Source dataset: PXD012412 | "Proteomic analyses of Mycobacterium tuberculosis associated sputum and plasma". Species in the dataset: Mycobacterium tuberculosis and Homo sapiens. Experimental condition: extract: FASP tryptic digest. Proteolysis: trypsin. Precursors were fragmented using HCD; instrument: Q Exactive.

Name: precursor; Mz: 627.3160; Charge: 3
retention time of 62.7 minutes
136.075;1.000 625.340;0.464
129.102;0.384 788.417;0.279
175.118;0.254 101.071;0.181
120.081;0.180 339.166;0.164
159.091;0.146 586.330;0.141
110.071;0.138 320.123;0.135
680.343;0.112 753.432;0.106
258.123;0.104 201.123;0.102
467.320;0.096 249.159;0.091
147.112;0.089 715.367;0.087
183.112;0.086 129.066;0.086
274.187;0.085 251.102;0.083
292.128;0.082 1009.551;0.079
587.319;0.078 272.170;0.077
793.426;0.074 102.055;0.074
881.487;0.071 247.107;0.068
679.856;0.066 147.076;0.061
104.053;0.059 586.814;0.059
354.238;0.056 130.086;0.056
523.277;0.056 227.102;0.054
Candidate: SSYLAWYQQKPGQAPR (firm, 99%)
Modified residues: none | Monoisotopic mass: 1878.9377 Da | Mass error: -6.1 ppm | Share of listed intensity explained: 55% | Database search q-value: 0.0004 | Observed mass: 1878.926 Da | Cleavage: one end was not made by the enzyme
Peak labels: imm(Q) at 101.07, imm(Y) at 136.08, a2+ at 147.08, imm(W) at 159.09, y1+ at 175.12, int. SY at 251.10, int. AW at 258.12, y2+ at 272.17, int. YQ at 292.13, b3-H2O+ at 320.12, y10++ at 586.81, y10++ iso1 at 587.32, y6+ at 625.34, y11++ at 679.86, y12++ at 715.37, y7+ at 753.43, y8+ at 881.49, y9+ at 1009.55